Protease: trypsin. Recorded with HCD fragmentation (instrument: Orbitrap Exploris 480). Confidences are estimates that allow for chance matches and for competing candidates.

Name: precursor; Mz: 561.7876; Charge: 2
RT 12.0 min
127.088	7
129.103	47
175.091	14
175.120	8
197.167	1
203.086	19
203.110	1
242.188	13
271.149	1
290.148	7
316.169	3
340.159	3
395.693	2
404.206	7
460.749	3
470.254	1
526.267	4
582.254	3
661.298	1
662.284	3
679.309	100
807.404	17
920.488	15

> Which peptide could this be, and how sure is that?
AMLKPYEDR
P(correct): 99%

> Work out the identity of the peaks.
679.309 = y5, 203.086 = b2, 807.404 = y6, 920.488 = y7, 175.091 = a2, 242.188 = int(LK), 175.120 = y1, 404.206 = y6 2+, 290.148 = y2, 526.267 = y8 2+, 582.254 = y4, 460.749 = y7 2+, 316.169 = b3, 662.284 = y5-NH3, 340.159 = y5 2+, 395.693 = y6-NH3 2+, 661.298 = y5-H2O